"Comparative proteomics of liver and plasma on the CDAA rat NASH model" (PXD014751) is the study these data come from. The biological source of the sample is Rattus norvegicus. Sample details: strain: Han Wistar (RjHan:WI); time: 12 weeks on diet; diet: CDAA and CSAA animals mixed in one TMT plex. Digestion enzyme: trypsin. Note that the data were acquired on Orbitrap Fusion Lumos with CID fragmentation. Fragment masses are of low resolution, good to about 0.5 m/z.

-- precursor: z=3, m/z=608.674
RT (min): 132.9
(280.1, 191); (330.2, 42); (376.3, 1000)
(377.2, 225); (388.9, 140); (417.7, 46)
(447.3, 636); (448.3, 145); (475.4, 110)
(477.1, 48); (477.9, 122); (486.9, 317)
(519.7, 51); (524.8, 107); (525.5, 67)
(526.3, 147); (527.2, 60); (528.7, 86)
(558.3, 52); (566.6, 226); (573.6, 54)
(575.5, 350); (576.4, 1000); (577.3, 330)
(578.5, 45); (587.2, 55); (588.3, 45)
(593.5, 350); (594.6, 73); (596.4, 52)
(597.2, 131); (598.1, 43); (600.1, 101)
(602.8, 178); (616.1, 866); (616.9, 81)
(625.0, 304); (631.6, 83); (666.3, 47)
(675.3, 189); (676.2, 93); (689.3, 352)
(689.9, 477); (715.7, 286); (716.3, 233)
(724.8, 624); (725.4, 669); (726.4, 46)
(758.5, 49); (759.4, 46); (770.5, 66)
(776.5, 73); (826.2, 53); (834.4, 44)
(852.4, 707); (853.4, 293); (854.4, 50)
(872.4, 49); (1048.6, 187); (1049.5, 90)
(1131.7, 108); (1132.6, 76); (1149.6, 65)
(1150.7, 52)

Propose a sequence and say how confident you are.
{"(tmt)-SGFTTEPVTVEAK(tmt)": "99%"}

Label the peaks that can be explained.
y1 (376.3), y1 13C (377.2), y5++ (388.9), b6-H2O++ (417.7), y2 (447.3), y2 13C (448.3), b7++ (475.4), y7-H2O++ (477.9), y7++ (486.9), b8++ (524.8), y3-H2O (558.3), b9-H2O++ (566.6), b9++ (575.5), y3 (576.4), y3 13C (577.3), prec-H2O+++ (602.8), b10-H2O++ (616.1), b10++ (625.0), y4 (675.3), y4 13C (676.2), b11++ (689.3), b12++ (724.8), y5-H2O (758.5), y5 (776.5), b6 (852.4), b6 13C (853.4), b8 (1048.6), b8 13C (1049.5), b9-H2O (1131.7), b9-H2O 13C (1132.6), b9 (1149.6), b9 13C (1150.7)